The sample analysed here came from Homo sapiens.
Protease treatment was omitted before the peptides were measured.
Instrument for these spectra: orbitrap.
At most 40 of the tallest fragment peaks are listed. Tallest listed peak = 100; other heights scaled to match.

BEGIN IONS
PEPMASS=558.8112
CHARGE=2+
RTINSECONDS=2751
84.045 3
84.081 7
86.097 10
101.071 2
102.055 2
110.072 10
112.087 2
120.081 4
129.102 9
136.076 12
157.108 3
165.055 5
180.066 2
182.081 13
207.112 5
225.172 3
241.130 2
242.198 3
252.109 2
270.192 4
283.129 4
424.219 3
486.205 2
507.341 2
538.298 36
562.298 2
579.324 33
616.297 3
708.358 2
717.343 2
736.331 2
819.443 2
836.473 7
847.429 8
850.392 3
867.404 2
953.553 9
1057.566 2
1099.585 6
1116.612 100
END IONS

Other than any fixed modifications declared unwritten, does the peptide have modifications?
No.

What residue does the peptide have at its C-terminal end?
Tyrosine [Y].

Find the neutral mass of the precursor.
1115.608 Da, obtained as 2 × (m/z − 1.00728).

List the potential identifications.
RLPPDTRVY (confidence 0.99)

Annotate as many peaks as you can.
86.097 [imm(L/I)], 112.087 [imm(R-NH3)], 136.076 [imm(Y)], 182.081 [y1], 242.198 [a2], 270.192 [b2], 424.219 [y7++], 538.298 [y4], 562.298 [b5-NH3], 579.324 [b5], 819.443 [b7-NH3], 836.473 [b7], 847.429 [y7], 1116.612 [p]